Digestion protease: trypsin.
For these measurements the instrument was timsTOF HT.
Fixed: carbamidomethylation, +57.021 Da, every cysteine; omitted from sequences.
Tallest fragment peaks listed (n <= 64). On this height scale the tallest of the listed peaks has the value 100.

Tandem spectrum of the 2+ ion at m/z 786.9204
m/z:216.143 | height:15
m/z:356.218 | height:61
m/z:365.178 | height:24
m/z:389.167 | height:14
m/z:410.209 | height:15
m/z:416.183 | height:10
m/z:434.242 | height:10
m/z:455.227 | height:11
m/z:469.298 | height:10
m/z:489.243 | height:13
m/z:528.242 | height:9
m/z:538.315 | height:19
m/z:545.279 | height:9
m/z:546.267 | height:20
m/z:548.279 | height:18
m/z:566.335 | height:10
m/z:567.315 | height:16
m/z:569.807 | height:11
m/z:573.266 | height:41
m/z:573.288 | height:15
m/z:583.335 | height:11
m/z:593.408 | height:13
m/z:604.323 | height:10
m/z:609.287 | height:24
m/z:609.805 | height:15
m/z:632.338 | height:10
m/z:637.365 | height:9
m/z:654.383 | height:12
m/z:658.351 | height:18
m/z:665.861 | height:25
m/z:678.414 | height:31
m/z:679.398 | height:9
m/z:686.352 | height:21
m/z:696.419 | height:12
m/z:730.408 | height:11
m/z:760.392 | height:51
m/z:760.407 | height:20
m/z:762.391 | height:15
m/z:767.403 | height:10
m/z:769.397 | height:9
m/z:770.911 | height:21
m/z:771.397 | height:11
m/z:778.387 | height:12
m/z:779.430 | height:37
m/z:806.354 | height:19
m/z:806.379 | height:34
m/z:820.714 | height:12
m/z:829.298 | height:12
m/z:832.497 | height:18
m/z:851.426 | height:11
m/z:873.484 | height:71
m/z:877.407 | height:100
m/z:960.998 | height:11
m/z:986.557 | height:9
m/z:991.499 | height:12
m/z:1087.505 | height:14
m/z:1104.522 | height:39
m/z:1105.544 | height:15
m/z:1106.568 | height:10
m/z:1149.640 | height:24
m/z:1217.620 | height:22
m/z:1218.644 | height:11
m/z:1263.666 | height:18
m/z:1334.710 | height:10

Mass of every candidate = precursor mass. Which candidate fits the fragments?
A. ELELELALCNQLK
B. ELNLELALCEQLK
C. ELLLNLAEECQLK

C (ELLLNLAEECQLK). Matched b and y ions: 1 for A, 1 for B and 10 for C.

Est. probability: 99%
Fragment assignments: 877.407 y7, 356.218 b3, 1104.522 y9, 806.379 y6, 678.414 b6-H2O, 665.861 y11²⁺, 1217.620 y10, 548.279 y4, 1087.505 y9-NH3, 696.419 b6, 583.335 b5, 469.298 b4, 679.398 b6-NH3